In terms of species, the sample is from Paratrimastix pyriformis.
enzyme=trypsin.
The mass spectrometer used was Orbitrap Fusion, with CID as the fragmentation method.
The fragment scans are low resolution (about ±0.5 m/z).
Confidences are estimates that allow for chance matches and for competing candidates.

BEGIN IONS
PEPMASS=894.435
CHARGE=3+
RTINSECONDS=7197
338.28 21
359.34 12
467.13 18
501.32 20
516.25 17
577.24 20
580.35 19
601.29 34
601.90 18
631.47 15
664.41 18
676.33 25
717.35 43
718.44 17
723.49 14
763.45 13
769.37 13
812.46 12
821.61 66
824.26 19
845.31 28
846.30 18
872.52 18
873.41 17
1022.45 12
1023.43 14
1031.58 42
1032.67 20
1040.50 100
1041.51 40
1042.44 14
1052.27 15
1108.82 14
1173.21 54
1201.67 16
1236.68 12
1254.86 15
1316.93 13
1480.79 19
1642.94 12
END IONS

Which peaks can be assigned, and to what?
338.28 -> y2; 359.34 -> y5++; 467.13 -> y3; 501.32 -> b3; 516.25 -> y7++; 580.35 -> y4; 601.29 -> y9++; 664.41 -> b4; 717.35 -> y5; 718.44 -> y5 isotope; 723.49 -> y11++; 769.37 -> b12++; 812.46 -> y13-H2O++; 821.61 -> y13++; 824.26 -> b5; 845.31 -> y6; 846.30 -> y6 isotope; 1022.45 -> b7-H2O; 1031.58 -> y7; 1032.67 -> y7 isotope; 1040.50 -> b7; 1041.51 -> b7 isotope; 1201.67 -> y9; 1236.68 -> b9; 1480.79 -> b11

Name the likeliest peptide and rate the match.
(tmt)-SALYC(cam)SEPVEDGLWQHLEYR
Chance of being right: 99%